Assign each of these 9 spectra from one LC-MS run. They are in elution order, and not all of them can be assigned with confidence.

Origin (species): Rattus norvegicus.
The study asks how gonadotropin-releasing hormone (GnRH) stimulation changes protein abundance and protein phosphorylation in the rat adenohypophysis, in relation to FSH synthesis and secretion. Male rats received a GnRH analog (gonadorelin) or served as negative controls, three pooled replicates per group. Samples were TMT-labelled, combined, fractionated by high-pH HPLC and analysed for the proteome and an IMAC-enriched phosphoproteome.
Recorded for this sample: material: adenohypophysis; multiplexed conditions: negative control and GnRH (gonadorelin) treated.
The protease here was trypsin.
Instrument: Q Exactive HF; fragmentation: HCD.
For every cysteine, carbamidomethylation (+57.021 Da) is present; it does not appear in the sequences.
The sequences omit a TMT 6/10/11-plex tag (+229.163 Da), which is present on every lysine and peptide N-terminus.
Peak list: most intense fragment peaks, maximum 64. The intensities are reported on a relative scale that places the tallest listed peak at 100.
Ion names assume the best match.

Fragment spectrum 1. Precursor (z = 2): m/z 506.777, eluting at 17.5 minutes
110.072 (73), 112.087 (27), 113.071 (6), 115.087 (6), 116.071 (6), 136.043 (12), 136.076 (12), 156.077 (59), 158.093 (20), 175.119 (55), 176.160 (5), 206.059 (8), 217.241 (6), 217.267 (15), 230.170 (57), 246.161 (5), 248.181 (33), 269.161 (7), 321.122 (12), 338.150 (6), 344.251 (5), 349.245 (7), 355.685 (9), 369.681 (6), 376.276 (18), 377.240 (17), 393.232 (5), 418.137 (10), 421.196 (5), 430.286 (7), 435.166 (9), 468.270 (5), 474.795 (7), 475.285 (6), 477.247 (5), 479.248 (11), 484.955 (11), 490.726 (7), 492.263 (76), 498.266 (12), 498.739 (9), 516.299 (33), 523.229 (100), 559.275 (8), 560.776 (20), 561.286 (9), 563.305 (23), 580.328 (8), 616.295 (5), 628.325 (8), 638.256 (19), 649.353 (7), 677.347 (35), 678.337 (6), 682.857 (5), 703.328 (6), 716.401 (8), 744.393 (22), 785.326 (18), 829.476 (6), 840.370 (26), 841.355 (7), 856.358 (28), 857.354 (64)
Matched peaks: nothing assigned
Ranked matches: not identified

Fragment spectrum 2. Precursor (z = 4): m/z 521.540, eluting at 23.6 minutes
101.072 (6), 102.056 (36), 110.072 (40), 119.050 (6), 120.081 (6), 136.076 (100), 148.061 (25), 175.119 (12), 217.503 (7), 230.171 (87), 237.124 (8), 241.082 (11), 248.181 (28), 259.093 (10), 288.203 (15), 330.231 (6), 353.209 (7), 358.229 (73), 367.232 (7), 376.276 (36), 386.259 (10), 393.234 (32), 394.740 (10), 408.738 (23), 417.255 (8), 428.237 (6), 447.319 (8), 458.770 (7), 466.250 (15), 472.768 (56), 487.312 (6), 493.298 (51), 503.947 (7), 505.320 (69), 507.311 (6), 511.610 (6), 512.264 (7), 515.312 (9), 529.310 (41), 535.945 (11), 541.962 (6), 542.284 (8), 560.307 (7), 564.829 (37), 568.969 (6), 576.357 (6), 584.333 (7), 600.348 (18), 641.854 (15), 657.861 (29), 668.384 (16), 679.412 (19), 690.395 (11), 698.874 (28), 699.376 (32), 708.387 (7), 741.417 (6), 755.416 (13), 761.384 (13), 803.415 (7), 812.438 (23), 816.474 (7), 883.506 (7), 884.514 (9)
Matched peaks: {"148.061": "y1 +E", "505.320": "y2 +K", "668.384": "y3 +Y", "679.412": "b4", "816.474": "b5 +H", "408.738": "b5^2+", "472.768": "b6^2+ +Q", "529.310": "b7^2+ +L", "353.209": "b7^3+", "564.829": "b8^2+ +A", "600.348": "b9^2+ +A", "657.861": "b10^2+ +D", "708.387": "b11^2+ +T", "487.312": "y2-H2O", "699.376": "b11-H2O^2+", "101.072": "imm. Q", "102.056": "imm. E", "110.072": "imm. H", "136.076": "imm. Y", "230.171": "tag ion"}
Ranked matches: {"AQHLHQLAADTYKE": 0.95}
Formula: C87[13C]8H149N23[15N]2O27; Backbone bonds with an ion: 10 of 13; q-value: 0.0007

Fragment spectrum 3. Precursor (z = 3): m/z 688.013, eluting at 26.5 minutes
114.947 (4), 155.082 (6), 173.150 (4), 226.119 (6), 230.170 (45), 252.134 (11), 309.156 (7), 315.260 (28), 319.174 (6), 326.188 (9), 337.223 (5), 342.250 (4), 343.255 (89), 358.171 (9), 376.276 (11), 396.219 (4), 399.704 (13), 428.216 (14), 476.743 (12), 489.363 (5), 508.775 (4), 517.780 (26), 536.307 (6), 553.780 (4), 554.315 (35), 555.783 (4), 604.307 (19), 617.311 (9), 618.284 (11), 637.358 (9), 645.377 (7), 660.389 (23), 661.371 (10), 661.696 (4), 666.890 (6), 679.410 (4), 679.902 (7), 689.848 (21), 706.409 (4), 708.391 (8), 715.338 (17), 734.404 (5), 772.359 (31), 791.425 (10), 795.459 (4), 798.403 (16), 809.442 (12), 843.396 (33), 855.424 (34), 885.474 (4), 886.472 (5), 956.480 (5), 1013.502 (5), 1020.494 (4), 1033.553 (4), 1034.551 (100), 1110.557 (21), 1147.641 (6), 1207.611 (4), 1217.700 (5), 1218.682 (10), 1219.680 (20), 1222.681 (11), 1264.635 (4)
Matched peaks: {"319.174": "y3 +SGR", "618.284": "y6 +P(ox)GE", "715.338": "y7 +P", "358.171": "y7^2+", "772.359": "y8 +G", "843.396": "y9 +A", "956.480": "y10 +L", "1013.502": "y11 +G", "1110.557": "y12 +P", "555.783": "y12^2+", "1207.611": "y13 +P", "604.307": "y13^2+", "1264.635": "y14 +G", "554.315": "b4", "798.403": "b6 +PM(ox)", "855.424": "b7 +G", "536.307": "b4-H2O", "734.404": "b6-CH4SO", "791.425": "b7-CH4SO", "226.119": "internal AGP", "252.134": "internal GPP", "309.156": "internal GPPG", "230.170": "tag ion"}
Ranked matches: {"GPP(ox)GPM(ox)GPPGLAGPP(ox)GESGR": 0.65}

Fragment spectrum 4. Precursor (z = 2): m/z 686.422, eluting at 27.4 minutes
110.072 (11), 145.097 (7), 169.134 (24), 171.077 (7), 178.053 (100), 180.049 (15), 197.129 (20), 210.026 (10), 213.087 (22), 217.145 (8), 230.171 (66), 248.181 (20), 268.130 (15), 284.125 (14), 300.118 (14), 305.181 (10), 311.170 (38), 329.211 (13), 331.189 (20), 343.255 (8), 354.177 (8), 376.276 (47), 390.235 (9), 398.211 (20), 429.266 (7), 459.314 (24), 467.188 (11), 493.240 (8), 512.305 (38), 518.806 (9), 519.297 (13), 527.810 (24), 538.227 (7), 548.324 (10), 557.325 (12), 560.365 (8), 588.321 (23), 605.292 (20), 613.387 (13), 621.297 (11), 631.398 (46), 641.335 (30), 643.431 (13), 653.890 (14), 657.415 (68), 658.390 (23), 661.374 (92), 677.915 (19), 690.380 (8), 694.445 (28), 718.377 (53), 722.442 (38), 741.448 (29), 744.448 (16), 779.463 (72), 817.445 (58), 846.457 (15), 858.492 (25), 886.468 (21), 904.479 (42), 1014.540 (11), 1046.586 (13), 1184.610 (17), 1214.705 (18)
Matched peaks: {"376.276": "y1 +K", "631.398": "y4 +PGT", "613.387": "b4", "741.448": "b5 +Q", "459.314": "y2-H2O", "677.915": "prec-NH3^2+", "230.171": "tag ion"}
Ranked matches: {"VGNLQPGTK": 0.30}

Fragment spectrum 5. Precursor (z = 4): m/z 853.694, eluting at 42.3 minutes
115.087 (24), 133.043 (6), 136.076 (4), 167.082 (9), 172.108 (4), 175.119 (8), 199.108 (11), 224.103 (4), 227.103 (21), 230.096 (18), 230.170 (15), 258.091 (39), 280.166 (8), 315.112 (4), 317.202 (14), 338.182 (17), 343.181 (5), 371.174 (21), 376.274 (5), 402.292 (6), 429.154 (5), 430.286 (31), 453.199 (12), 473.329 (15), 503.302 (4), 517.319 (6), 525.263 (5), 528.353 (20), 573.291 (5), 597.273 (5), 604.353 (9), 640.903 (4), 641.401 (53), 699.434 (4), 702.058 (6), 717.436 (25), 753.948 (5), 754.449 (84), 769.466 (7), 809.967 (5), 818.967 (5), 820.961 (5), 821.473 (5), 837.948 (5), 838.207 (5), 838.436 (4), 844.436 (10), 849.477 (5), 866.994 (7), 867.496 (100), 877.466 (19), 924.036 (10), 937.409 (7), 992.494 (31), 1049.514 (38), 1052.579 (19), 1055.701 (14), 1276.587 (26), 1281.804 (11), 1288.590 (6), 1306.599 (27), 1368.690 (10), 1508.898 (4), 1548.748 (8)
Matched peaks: {"376.274": "y1 +K", "473.329": "y2 +P", "1055.701": "y5 +PQK", "528.353": "y5^2+", "1281.804": "y7 +PE", "641.401": "y7^2+", "754.449": "y9^2+ +PE", "503.302": "y9^3+", "818.967": "y10^2+ +E", "867.496": "y11^2+ +P", "924.036": "y12^2+ +L", "1052.579": "y14^2+ +PC", "702.058": "y14^3+", "317.202": "b1 +S", "430.286": "b2 +L", "517.319": "b3 +S", "604.353": "b4 +S", "717.436": "b5 +L", "877.466": "b6 +C", "992.494": "b7 +D", "1049.514": "b8 +G", "1306.599": "b10 +PC", "809.967": "y10-H2O^2+", "1288.590": "b10-H2O", "402.292": "a2", "199.108": "internal PE-CO", "227.103": "internal PE", "230.096": "internal PC-CO", "258.091": "internal PC", "315.112": "internal GPC", "371.174": "internal PCL", "453.199": "internal PEPE", "597.273": "internal PCLPE", "133.043": "imm. C(cam)", "230.170": "tag ion"}
Ranked matches: {"SLSSLCDGPCPCLPEPEPEPQKPK with an M+2 precursor": 0.99}
Formula: C139[13C]12H244N33[15N]3O46S3; Backbone bonds with an ion: 17 of 23; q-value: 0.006

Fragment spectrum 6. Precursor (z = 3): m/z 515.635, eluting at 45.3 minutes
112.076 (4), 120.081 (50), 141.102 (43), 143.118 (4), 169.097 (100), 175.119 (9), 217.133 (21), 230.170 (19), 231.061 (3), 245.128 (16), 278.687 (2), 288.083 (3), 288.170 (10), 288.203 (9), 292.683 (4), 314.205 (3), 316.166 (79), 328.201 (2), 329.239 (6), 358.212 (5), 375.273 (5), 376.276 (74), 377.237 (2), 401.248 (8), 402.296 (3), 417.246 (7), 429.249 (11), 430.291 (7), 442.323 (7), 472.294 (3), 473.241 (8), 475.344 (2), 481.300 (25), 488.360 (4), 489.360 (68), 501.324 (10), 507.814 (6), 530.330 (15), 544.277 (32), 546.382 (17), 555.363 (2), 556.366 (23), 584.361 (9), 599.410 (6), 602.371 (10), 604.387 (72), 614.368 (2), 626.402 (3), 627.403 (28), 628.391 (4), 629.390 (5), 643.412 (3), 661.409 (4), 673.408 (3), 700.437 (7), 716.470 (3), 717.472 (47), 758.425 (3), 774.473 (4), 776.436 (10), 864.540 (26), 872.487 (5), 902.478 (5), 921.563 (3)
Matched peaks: {"175.119": "y1 +R", "288.203": "y2 +L", "417.246": "y3 +E", "530.330": "y4 +I", "643.412": "y5 +L", "700.437": "y6 +G", "872.487": "y8 +GD", "430.291": "b2 +SL", "501.324": "b3 +A", "602.371": "b4 +T", "673.408": "b5 +A", "902.478": "b8 +GDG", "584.361": "b4-H2O", "402.296": "a2", "230.170": "tag ion"}
Ranked matches: {"SLATAGDGLIELR": 0.90}
Formula: C64[13C]4H118N17[15N]O22; Backbone bonds with an ion: 10 of 12; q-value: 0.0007

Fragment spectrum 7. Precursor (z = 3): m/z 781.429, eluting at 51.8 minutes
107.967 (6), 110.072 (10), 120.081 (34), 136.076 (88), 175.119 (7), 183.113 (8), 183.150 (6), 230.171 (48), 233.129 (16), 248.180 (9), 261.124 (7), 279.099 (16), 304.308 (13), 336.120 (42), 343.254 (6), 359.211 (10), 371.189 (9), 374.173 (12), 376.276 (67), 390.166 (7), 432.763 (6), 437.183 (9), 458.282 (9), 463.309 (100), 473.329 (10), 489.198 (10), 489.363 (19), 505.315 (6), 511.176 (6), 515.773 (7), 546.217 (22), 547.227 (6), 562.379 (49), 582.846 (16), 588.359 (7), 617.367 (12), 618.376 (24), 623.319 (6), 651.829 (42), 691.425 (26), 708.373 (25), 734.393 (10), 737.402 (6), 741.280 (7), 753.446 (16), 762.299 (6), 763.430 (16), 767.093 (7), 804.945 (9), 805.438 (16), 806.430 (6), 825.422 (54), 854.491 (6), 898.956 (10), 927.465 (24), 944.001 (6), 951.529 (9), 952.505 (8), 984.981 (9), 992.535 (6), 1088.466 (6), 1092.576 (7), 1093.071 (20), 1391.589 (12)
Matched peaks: {"376.276": "y1 +K", "489.363": "y2 +I", "582.846": "y8^2+", "804.945": "y12^2+", "992.535": "y15^2+ +VFE", "359.211": "b1 +E", "458.282": "b2 +V", "734.393": "b4 +FE", "805.438": "b5 +A", "952.505": "b6 +F", "120.081": "imm. F", "230.171": "tag ion"}
Ranked matches: {"EVFEAFPETPINIDIK plus a sodium ion in place of a proton (+21.982 Da), site not determined": 0.90}

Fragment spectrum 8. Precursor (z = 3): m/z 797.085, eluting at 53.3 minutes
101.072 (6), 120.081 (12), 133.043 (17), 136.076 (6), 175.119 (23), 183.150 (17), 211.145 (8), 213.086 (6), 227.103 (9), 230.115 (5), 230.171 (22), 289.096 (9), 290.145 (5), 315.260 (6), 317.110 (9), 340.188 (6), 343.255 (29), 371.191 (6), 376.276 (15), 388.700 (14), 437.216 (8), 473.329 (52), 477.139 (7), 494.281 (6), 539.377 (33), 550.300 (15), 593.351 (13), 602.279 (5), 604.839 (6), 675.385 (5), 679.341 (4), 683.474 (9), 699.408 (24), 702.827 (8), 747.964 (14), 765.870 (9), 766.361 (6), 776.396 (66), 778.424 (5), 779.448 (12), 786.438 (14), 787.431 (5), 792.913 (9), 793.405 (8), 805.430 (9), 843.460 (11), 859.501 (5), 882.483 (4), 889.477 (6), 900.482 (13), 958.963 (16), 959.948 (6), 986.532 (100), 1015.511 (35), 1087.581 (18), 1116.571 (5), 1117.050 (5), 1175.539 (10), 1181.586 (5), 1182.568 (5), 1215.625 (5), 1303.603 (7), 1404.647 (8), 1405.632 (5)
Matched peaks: {"376.276": "y1 +K", "473.329": "y2 +P", "675.385": "y4 +SD", "859.501": "y6 +AL", "604.839": "y9^2+ +IVD(na)", "792.913": "y13^2+", "494.281": "b2 +TY", "593.351": "b3 +V", "805.430": "b5 +PD", "120.081": "imm. F", "136.076": "imm. Y", "230.171": "tag ion"}
Ranked matches: {"TYVPDGFGDIVDALSDPK, carrying a sodium ion in place of a proton (+21.982 Da) at an undetermined site": 0.40}

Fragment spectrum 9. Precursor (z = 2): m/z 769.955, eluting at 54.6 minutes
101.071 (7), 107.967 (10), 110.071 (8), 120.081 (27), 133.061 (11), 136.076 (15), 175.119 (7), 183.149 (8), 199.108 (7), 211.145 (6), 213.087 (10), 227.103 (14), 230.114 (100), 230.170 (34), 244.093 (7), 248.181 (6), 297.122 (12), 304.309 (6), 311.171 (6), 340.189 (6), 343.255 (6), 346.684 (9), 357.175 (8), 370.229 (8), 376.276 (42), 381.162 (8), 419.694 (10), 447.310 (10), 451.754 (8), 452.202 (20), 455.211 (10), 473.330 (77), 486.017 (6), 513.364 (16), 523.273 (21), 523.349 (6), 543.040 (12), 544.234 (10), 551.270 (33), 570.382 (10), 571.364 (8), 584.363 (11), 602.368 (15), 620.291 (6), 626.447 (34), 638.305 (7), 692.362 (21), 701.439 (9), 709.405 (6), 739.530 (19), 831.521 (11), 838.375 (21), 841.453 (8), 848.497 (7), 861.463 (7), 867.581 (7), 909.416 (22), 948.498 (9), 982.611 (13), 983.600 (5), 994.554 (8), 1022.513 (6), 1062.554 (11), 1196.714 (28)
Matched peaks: {"133.061": "y1 +N", "230.114": "y2 +P", "513.364": "b3 +VAL", "626.447": "b4 +I", "739.530": "b5 +L", "867.581": "b6 +Q", "982.611": "b7 +N(deam)", "1196.714": "b9 +VD", "213.087": "y2-NH3", "357.175": "internal LQN(deam)", "101.071": "imm. Q", "230.170": "tag ion"}
Ranked matches: {"VALILQN(deam)VDLPN": 0.98}
Formula: C67[13C]4H120N15[15N]O21; Backbone bonds with an ion: 8 of 11; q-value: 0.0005